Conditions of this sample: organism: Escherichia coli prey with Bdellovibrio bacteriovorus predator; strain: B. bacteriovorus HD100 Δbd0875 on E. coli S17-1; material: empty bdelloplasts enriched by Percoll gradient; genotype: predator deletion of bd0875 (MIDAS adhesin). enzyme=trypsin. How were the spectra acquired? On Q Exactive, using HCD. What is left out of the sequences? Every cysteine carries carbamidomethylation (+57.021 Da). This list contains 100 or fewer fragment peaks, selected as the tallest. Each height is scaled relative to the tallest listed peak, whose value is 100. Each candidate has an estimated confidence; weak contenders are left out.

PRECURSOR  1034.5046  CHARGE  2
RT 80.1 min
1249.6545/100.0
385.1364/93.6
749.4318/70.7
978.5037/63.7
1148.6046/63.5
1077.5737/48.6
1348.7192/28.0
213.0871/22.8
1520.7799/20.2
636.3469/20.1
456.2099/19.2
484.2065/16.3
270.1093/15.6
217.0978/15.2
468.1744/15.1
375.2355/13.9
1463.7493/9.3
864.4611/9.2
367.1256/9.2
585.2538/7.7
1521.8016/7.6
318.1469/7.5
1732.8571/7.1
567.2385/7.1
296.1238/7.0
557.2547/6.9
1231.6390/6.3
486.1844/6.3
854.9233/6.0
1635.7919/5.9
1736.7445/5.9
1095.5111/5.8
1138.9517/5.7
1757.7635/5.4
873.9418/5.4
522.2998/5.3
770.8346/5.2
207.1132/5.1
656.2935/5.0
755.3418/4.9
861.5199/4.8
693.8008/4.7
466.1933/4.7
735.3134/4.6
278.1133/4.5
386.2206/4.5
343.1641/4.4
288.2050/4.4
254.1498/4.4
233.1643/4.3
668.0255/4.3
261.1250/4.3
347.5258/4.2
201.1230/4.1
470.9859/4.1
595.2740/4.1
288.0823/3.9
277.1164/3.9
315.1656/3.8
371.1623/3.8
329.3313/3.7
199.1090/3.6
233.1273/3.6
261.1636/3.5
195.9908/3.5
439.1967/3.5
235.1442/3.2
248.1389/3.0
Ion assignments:
y2: 288.2050
y3: 375.2355
y4: 522.2998
y5: 636.3469
y6: 749.4318
y7: 864.4611
y8: 978.5037
y9: 1077.5737
y10: 1148.6046
y11: 1249.6545
y12: 1348.7192
y13: 1463.7493
y14: 1520.7799
y15: 1635.7919
y16: 1732.8571
y11-H2O: 1231.6390
b2-H2O: 217.0978
b3-H2O: 318.1469
a2: 207.1132
internal-TP: 199.1090
internal-VT: 201.1230
internal-PD: 213.0871
internal-PDG: 270.1093
internal-DGD: 288.0823
internal-NDL: 343.1641
internal-PDGD: 385.1364
internal-PDGDV: 484.2065
internal-PDGDVT: 585.2538
Best hit: FSTPDGDVTAVNDLNFSLR (near certain)
Formula: C90H138N24O32
Intensity explained: 75%
Backbone bonds with an ion: 15 of 18
Observed mass: 2066.995 Da
Termini: one end was not made by the enzyme